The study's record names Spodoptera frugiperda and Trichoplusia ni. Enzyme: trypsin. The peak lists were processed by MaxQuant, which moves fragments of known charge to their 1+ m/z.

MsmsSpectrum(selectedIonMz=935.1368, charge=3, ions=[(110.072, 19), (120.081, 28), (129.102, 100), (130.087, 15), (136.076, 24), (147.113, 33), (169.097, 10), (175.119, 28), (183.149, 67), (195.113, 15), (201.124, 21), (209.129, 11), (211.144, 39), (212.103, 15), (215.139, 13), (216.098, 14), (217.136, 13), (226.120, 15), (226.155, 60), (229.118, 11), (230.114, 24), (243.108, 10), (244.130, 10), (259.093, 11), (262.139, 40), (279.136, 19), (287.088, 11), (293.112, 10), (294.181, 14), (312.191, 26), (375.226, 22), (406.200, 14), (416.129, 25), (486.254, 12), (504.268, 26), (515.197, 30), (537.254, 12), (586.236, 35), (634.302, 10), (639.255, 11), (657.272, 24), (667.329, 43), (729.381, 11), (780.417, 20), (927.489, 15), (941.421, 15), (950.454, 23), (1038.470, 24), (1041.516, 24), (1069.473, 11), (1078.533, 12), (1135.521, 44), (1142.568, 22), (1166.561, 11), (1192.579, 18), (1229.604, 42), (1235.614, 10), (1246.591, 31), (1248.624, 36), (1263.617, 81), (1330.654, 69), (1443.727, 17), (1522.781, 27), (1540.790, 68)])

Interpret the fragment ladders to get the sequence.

Precursor m/z 935.1368, charge 3+, neutral mass 2802.389 Da.

y series read C-terminus first; origin at water plus a proton (19.018):
y1 147.113: +128.095 = K
y2 262.139: +115.026 = D
y3 375.226: +113.087 = L/I
y4 504.268: +129.042 = E
y5 667.329: +163.061 = Y
y6 780.417: +113.088 = L/I
y7 927.489: +147.072 = F
y8 1041.516: +114.027 = N
y9 1142.568: +101.052 = T
y10 1229.604: +87.036 = S
y11 1330.654: +101.050 = T
y12 1443.727: +113.073 = L/I
y13 1540.790: +97.063 = P
Step from the last y ion to MH+: 1262.61 = a gap (residues unknown)

From a start of one proton (1.007), the b ions read from the N-terminal end:
b2 226.155: +225.148 = a gap that could be K + P
b? 1078.533: +852.378 = a gap (residues unknown)
b? 1192.579: +114.046 = N
b? 1263.617: +71.038 = A

These steps get as far as (225.148 Da)(852.378 Da)NAPLTSTNFLYELDK, leaving the gaps open. L = Leu or Ile.

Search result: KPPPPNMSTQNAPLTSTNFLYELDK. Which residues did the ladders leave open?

225.148 = KP (calculated 225.148)
852.378 = PPPNMSTQ (calculated 852.380)
Calculated mass 2802.390 Da; observed 2802.389 Da.

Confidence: almost certain, 99%
Assigned peaks: 120.081: imm F; 129.102: y1-H2O; 130.087: y1-NH3; 136.076: imm Y; 147.113: y1; 169.097: internal AP; 183.149: internal PL-CO; 195.113: internal PP; 201.124: internal LD-CO; 209.129: b2-NH3; 211.144: internal PL; 212.103: internal PN; 215.139: internal LT; 216.098: internal TN; 226.155: b2; 229.118: internal LD; 230.114: internal TQ; 243.108: internal QN; 244.130: y2-H2O; 262.139: y2; 293.112: internal YE; 294.181: internal PLT-H2O; 312.191: internal PLT; 375.226: y3; 406.200: internal LYE; 486.254: y4-H2O; 504.268: y4; 634.302: internal PPPPNM; 667.329: y5; 780.417: y6; 927.489: y7; 1041.516: y8; 1078.533: b10; 1142.568: y9; 1192.579: b11; 1229.604: y10; 1235.614: a12; 1246.591: b12-NH3; 1263.617: b12; 1330.654: y11; 1443.727: y12; 1522.781: y13-H2O; 1540.790: y13